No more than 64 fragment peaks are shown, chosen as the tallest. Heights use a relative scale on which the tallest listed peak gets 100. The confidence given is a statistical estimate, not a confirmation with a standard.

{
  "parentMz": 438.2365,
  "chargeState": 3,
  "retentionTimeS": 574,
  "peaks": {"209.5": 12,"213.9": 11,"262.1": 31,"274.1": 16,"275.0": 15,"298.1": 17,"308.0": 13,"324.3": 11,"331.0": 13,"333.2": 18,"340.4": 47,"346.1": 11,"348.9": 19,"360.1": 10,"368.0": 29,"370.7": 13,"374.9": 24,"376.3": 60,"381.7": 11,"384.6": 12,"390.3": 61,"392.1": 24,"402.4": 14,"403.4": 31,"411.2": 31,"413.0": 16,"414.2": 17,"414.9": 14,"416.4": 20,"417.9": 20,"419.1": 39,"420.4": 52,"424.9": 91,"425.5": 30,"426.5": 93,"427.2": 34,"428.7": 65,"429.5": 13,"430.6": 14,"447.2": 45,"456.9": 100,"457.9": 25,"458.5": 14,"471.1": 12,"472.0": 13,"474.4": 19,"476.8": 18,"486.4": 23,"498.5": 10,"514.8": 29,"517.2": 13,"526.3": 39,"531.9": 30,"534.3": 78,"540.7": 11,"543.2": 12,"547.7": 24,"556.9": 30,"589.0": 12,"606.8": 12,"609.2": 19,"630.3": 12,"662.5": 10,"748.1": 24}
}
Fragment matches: y2 = 262.1; y3 = 333.2; y4 = 447.2; y5 = 534.3; y7^2 = 374.9; y10^2 = 543.2; b7^2 = 390.3; b10^2 = 526.3; b8-H2O^2 or y8^2 = 424.9
Peptide candidates:
  KVHVTDVSNASR: very high
Modifications: none
Chemical formula: C54H93N19O19
Intensity explained: 23%
Cleavages seen: 6 of 11
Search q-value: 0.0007
Source protein: Glycerol kinase (glpK, A0A2T5IMD9)
Location: 177-188
Measured neutral mass: 1311.688 Da

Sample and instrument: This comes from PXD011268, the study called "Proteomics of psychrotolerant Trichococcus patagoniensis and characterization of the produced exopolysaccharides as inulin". Sample organism: Trichococcus patagoniensis. Sample conditions: strain: DSM 18806T; material: cells; treatment: growth at 30 °C; extract: French press lysate, in-gel tryptic digest; fraction: gel slice b. Protease for the digest: trypsin. Measured on LTQ Orbitrap (CID). Low-resolution MS/MS; allow 0.5 m/z on fragment masses.